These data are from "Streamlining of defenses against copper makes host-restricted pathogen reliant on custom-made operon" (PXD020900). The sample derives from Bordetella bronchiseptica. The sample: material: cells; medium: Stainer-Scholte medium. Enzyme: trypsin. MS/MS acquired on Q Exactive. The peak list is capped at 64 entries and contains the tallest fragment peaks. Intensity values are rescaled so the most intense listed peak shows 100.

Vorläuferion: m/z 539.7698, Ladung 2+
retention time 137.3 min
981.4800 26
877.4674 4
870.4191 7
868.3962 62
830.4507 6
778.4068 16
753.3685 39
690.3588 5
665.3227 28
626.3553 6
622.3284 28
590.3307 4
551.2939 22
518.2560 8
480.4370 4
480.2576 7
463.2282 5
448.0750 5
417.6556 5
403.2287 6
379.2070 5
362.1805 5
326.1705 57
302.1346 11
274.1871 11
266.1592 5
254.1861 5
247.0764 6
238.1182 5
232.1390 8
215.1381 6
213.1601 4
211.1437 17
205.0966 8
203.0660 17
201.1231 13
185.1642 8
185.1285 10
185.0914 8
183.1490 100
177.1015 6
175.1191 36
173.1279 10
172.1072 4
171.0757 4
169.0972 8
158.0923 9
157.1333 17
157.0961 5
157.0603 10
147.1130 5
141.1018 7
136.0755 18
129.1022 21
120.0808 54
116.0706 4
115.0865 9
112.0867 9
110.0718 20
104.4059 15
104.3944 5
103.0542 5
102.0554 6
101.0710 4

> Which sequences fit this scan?
PLDMAATFGR
Probability correct: 0.99

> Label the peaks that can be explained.
175.12 → y(1)
232.14 → y(2)
379.21 → y(3)
480.26 → y(4)
551.29 → y(5)
622.33 → y(6)
753.37 → y(7)
868.40 → y(8)
981.48 → y(9)
211.14 → b(2)
326.17 → b(3)
158.09 → y(1)-17
362.18 → y(3)-17
463.23 → y(4)-17
183.15 → a(2)
177.10 → int. FG-28
205.10 → int. FG
247.08 → int. DM
112.09 → R-17 immonium
120.08 → F immonium